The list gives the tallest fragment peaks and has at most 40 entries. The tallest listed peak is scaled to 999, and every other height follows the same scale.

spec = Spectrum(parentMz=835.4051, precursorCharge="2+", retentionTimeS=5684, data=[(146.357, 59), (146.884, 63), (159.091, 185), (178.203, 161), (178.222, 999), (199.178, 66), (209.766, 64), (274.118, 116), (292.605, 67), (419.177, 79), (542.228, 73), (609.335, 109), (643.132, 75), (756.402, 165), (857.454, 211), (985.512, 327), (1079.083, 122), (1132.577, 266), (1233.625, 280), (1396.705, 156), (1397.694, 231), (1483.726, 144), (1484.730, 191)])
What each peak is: imm(W) = 159.091, b2 = 274.118, b3-H2O = 419.177, y5 = 609.335, y6 = 756.402, y7 = 857.454, y8 = 985.512, y9 = 1132.577, y10 = 1233.625, y12 = 1483.726, y12 isotope = 1484.730
Rank 1: WSYTFQTFSFLSR (confidence 0.99)
PTMs: none
Calculated monoisotopic mass: 1668.7936 Da
Precursor mass error: +1.2 ppm
Backbone bonds with an ion: 8 of 12
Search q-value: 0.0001
Protein match: Deoxyguanosine kinase, mitochondrial (DGUOK, Q16854)
Organism: Homo sapiens
Neutral mass: 1668.796 Da
Order not fixed by the main ion series: S9-R13

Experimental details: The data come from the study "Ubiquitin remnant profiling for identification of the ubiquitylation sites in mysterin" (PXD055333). The sample comes from Homo sapiens. Conditions of this sample: strain: HEK293T; material: cells; genotype: mysterin RING finger and RZ finger mutant (H4014N/H4509A) overexpression; extract: K-ε-GG ubiquitin remnant peptide enrichment. The digestion used trypsin. Mass spectrometer Orbitrap Fusion Lumos, fragmentation HCD.